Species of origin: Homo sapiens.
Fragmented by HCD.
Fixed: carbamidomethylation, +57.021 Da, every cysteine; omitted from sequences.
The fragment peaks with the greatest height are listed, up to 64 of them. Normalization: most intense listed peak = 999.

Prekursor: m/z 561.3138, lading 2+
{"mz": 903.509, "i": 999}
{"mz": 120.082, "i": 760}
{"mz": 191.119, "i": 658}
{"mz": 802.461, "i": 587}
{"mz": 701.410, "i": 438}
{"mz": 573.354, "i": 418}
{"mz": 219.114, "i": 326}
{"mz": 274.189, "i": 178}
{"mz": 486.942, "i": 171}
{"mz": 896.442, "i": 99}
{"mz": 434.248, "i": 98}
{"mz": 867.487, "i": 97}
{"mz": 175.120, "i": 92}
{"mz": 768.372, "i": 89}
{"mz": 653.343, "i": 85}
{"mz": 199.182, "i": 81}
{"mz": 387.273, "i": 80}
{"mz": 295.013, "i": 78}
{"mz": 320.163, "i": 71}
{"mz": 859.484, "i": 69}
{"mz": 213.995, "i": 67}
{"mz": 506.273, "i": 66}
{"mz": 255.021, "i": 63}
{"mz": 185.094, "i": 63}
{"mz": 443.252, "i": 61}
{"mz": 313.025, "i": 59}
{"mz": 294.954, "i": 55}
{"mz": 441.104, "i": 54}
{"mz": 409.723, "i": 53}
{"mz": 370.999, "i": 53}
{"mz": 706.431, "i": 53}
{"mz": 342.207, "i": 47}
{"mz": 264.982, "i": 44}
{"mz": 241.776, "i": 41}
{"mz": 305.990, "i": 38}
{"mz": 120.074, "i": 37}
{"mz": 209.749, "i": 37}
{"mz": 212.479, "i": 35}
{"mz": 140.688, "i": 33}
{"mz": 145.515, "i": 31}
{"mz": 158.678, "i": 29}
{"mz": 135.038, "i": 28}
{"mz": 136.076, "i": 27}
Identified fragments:
ion	m/z
y1 +R	175.120
y2 +V	274.189
y3 +L	387.273
y4 +W	573.354
y5 +Q	701.410
y6 +T	802.461
y7 +T	903.509
b2 +AF	219.114
b3 +T	320.163
y7-18^2	443.252
a2	191.119
Imm-F	120.082
Rank 1: AFTTQWLVR, 0.99
Modified residues: none; Formula: C53H80N14O13; Theoretical neutral mass: 1120.6029 Da; Precursor error: +9.0 ppm; Bonds covered: 7 of 8; Order taken from the database: A1-F2